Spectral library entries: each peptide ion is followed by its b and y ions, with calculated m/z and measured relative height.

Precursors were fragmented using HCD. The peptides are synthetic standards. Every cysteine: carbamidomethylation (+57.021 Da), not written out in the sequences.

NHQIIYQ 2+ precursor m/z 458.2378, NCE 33
#1 147.08 (100) (y1)
#2 252.11 (68) (b2)
#3 310.14 (40) (y2)
#4 380.17 (75) (b3)
#5 493.25 (94) (b4)
#6 606.34 (38) (b5)
#7 769.40 (3) (b6)

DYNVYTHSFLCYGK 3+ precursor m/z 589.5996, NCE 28
#1 147.11 (10) (y1)
#2 204.13 (8) (y2)
#3 279.10 (25) (b2)
#4 320.66 (1) (y5^2+)
#5 367.20 (8) (y3)
#6 393.14 (17) (b3)
#7 447.19 (2) (b7^2+)
#8 492.21 (4) (b4)
#9 506.24 (19) (y8^2+)
#10 527.23 (10) (y4)
#11 556.76 (24) (y9^2+)
#12 638.29 (65) (y10^2+)
#13 640.31 (8) (y5)
#14 687.83 (41) (y11^2+)
#15 744.85 (100) (y12^2+)
#16 787.38 (7) (y6)
#17 826.38 (2) (y13^2+)
#18 874.41 (14) (y7)
#19 1011.47 (9) (y8)
#20 1112.52 (5) (y9)
#21 1275.58 (5) (y10)

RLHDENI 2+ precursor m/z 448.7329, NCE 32
#1 132.10 (21) (y1)
#2 246.14 (14) (y2)
#3 261.64 (100) (b4^2+)
#4 270.19 (14) (b2)
#5 326.16 (77) (b5^2+)
#6 383.19 (52) (b6^2+)
#7 407.25 (44) (b3)
#8 522.28 (60) (b4)
#9 651.32 (51) (b5)
#10 765.36 (51) (b6)

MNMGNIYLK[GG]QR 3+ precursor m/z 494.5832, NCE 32
#1 175.12 (21) (y1)
#2 246.09 (26) (b2)
#3 303.18 (22) (y2)
#4 329.70 (6) (y4^2+)
#5 411.24 (3) (y5^2+)
#6 545.32 (71) (y3)
#7 548.20 (9) (b5)
#8 658.40 (100) (y4)
#9 661.28 (13) (b6)
#10 821.46 (62) (y5)
#11 934.55 (10) (y6)
#12 1048.59 (5) (y7)
#13 1105.61 (11) (y8)

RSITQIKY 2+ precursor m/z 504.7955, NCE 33
#1 182.08 (12) (y1)
#2 293.67 (1) (b5^2+)
#3 310.18 (30) (y2)
#4 357.22 (7) (b3)
#5 414.26 (3) (b7^2+)
#6 423.26 (20) (y3)
#7 458.27 (13) (b4)
#8 586.33 (100) (b5)
#9 699.41 (82) (b6)
#10 827.51 (7) (b7)

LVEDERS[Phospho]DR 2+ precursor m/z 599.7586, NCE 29
#1 175.12 (100) (y1)
#2 213.16 (47) (b2)
#3 290.15 (56) (y2)
#4 371.65 (24) (y5^2+)
#5 429.16 (9) (y6^2+)
#6 457.23 (10) (b4)
#7 493.68 (34) (y7^2+)
#8 543.22 (30) (y8^2+)
#9 613.25 (12) (y4)
#10 986.36 (42) (y7)
#11 1024.40 (17) (b8)

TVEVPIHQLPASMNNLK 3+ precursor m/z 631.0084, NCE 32
#1 147.11 (12) (y1)
#2 201.12 (100) (b2)
#3 260.20 (6) (y2)
#4 330.17 (34) (b3)
#5 374.24 (6) (y3)
#6 429.23 (4) (b4)
#7 437.73 (11) (y8^2+)
#8 488.28 (9) (y4)
#9 558.30 (7) (y10^2+)
#10 593.33 (3) (b11^2+)
#11 619.32 (6) (y5)
#12 626.83 (43) (y11^2+)
#13 683.37 (2) (y12^2+)
#14 706.36 (15) (y6)
#15 731.90 (55) (y13^2+)
#16 776.43 (2) (b7)
#17 777.39 (9) (y7)
#18 781.43 (16) (y14^2+)
#19 845.95 (18) (y15^2+)
#20 874.45 (84) (y8)
#21 895.49 (3) (y16^2+)
#22 904.49 (3) (b8)
#23 987.53 (27) (y9)
#24 1017.57 (2) (b9)
#25 1115.59 (14) (y10)
#26 1252.65 (8) (y11)
#27 1365.73 (2) (y12)
#28 1462.78 (2) (y13)

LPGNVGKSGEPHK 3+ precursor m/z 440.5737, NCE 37
#1 147.11 (23) (y1)
#2 211.14 (4) (b2)
#3 284.17 (26) (y2)
#4 327.66 (5) (y6^2+)
#5 381.22 (100) (y3)
#6 391.71 (3) (y7^2+)
#7 420.22 (9) (y8^2+)
#8 469.76 (10) (y9^2+)
#9 510.27 (3) (y4)
#10 526.78 (9) (y10^2+)
#11 555.29 (33) (y11^2+)
#12 567.29 (23) (y5)
#13 603.81 (29) (y12^2+)
#14 654.32 (60) (y6)
#15 782.42 (12) (y7)
#16 839.44 (63) (y8)
#17 938.51 (13) (y9)
#18 1052.55 (3) (y10)
#19 1109.57 (6) (y11)

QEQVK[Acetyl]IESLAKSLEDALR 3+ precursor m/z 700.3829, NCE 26
#1 175.12 (4) (y1)
#2 258.11 (16) (b2)
#3 359.24 (10) (y3)
#4 386.17 (7) (b3)
#5 466.26 (9) (y8^2+)
#6 474.27 (5) (y4)
#7 485.24 (9) (b4)
#8 501.78 (8) (y9^2+)
#9 558.32 (4) (y10^2+)
#10 601.84 (21) (y11^2+)
#11 603.31 (13) (y5)
#12 655.34 (3) (b5)
#13 666.36 (59) (y12^2+)
#14 716.39 (8) (y6)
#15 722.90 (85) (y13^2+)
#16 768.43 (2) (b6)
#17 803.43 (27) (y7)
#18 807.96 (100) (y14^2+)
#19 857.49 (39) (y15^2+)
#20 897.47 (2) (b7)
#21 921.52 (33) (y16^2+)
#22 931.52 (10) (y8)
#23 986.04 (5) (y17^2+)
#24 1002.56 (8) (y9)
#25 1115.64 (2) (y10)
#26 1202.67 (2) (y11)
#27 1331.72 (2) (y12)